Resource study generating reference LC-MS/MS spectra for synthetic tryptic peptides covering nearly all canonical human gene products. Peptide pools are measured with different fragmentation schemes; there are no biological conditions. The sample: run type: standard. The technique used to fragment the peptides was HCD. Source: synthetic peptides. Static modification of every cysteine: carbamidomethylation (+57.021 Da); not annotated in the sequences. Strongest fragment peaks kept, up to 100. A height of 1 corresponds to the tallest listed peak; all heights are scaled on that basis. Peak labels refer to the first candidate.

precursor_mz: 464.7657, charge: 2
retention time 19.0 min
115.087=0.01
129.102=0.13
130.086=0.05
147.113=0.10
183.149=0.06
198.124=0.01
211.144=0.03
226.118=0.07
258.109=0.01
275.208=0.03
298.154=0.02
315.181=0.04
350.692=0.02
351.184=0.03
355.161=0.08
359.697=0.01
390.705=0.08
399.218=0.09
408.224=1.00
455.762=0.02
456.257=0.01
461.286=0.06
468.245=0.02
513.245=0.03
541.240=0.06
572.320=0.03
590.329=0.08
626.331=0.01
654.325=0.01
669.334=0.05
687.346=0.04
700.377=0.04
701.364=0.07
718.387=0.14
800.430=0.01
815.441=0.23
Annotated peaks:
m/z 408.224: y6++
m/z 815.441: y6
m/z 718.387: y5
m/z 129.102: y1-H2O
m/z 147.113: y1
m/z 399.218: y6-H2O++
m/z 590.329: y4
m/z 355.161: int PQE
m/z 226.118: int PQ
m/z 701.364: y5-NH3
m/z 541.240: int PQEW
m/z 183.149: a2
m/z 461.286: y3
m/z 669.334: int PQEWK
m/z 130.086: y1-NH3
m/z 700.377: y5-H2O
m/z 315.181: int WK
m/z 351.184: y5-NH3++
m/z 211.144: b2
m/z 275.208: y2
m/z 572.320: y4-H2O
m/z 468.245: b4
m/z 350.692: y5-H2O++
m/z 455.762: prec-H2O++
m/z 626.331: a5
m/z 198.124: int PQ-CO
m/z 359.697: y5++
m/z 654.325: b5
m/z 258.109: int QE
m/z 456.257: prec-NH3++
Call: LPQEWKK - 0.99
Theoretical neutral mass: 927.5178 Da; Error: -1.0 ppm; Explained intensity: 93%; Bond coverage: 6 of 6; Observed mass: 927.517 Da; Residues whose order the peaks leave open: none